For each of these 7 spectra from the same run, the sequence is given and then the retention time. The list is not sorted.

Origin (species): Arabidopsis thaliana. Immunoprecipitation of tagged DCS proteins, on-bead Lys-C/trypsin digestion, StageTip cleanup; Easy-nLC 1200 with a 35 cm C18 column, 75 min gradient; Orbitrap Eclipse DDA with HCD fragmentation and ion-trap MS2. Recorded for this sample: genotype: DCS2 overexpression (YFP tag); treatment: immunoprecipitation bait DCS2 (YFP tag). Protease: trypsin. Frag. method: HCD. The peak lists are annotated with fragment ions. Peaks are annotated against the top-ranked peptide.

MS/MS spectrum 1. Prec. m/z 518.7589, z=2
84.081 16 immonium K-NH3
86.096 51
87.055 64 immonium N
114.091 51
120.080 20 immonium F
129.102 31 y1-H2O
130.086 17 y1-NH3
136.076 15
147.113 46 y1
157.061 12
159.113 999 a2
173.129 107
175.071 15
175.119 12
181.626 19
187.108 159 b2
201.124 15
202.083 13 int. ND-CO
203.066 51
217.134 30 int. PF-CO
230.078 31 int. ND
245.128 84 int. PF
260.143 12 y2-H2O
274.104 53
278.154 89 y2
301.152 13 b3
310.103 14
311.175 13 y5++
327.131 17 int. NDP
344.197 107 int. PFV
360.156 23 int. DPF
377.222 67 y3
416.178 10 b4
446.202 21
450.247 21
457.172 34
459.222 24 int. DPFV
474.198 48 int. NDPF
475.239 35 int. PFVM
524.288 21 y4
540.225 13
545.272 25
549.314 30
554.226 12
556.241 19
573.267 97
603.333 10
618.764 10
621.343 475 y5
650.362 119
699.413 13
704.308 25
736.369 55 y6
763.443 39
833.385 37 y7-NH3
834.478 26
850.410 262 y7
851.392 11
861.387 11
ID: SVNDPFVMK [99%]
Elution time: 55.2 minutes

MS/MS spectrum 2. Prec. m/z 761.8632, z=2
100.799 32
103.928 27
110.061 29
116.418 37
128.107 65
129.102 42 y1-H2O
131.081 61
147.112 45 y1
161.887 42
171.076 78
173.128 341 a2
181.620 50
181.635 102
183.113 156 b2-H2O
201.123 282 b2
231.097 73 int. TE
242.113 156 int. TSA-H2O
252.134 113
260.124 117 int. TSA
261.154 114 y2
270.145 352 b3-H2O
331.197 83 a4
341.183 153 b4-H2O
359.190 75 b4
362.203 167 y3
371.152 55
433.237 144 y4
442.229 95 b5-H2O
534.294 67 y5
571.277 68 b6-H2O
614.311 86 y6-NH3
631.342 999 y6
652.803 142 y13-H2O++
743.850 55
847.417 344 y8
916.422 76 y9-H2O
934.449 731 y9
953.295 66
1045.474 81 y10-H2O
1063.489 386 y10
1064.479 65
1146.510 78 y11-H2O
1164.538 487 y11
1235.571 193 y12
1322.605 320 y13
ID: VTSATESSEPTATNK [99%]
Elution time: 17.5 minutes

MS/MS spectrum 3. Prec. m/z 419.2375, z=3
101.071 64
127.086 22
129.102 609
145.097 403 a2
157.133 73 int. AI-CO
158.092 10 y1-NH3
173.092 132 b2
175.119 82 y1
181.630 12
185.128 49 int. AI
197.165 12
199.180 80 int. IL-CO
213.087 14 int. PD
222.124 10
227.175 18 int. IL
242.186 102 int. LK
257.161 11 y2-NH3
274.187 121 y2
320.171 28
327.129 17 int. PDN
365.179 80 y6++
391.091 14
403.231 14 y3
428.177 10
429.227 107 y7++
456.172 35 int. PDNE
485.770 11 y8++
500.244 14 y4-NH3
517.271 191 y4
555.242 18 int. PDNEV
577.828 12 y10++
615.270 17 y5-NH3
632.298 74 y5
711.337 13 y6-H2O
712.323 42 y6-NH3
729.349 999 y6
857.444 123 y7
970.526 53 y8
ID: TAILKPDNEVR [99%]
Elution time: 29.8 minutes

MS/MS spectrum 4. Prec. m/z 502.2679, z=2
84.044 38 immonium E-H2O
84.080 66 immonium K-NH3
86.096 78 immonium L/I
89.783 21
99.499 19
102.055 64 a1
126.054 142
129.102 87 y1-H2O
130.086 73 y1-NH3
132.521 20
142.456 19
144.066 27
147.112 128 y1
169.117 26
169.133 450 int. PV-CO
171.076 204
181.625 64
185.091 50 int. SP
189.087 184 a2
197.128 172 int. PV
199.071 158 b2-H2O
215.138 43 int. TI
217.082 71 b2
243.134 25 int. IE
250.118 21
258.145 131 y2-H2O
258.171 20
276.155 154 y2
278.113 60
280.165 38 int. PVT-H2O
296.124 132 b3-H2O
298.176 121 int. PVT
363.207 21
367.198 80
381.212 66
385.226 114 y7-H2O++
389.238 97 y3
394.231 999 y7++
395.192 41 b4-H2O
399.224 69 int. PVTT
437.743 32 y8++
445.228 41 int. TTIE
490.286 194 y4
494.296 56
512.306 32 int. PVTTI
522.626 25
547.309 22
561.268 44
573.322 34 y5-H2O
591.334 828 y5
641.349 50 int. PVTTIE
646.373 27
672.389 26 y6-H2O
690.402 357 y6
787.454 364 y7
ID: ESPVTTIEK [99%]
Elution time: 30.3 minutes

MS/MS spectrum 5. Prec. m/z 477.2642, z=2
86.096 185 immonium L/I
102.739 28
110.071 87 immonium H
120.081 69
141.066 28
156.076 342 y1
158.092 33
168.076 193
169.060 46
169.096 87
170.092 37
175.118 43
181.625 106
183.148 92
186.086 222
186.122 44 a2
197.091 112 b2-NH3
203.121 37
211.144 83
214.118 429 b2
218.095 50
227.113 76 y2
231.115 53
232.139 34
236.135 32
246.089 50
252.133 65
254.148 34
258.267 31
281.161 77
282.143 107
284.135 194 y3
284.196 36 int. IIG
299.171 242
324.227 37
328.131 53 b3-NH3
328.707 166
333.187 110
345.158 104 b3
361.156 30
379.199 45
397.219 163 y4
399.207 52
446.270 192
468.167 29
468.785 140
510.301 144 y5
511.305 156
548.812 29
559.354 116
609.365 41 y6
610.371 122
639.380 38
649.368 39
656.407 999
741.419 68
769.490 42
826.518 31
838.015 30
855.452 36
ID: VNMVIIGAH [99%]
Elution time: 61.5 minutes

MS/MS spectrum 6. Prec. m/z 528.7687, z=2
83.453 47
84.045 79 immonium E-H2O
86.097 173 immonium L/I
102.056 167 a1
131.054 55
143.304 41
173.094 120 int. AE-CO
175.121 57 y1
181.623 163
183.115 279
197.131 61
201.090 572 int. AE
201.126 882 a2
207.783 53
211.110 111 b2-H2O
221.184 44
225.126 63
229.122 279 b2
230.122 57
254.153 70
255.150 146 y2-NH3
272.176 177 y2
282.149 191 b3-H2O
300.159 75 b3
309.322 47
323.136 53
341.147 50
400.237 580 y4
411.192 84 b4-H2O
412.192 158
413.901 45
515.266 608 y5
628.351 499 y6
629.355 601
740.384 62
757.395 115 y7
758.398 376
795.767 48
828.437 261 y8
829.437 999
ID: EVAEIDGAPR [99%]
Elution time: 32.9 minutes

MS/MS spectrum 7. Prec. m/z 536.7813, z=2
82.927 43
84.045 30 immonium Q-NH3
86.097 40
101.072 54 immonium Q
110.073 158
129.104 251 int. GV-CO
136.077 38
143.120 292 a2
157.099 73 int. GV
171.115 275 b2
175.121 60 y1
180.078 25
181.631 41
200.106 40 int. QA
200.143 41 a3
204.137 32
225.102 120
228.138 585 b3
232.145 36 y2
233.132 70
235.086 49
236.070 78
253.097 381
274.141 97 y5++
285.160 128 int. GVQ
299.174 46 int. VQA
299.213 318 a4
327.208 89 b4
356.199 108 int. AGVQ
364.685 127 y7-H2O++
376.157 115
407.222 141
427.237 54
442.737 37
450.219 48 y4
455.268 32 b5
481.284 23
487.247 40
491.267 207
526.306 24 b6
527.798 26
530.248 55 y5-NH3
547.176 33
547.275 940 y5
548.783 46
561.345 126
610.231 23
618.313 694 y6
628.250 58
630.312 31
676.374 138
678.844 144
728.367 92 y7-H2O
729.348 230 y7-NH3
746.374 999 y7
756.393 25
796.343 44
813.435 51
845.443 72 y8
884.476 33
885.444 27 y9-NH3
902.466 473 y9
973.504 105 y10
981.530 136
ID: VAGVQAPSMGR [99%]
Elution time: 38.5 minutes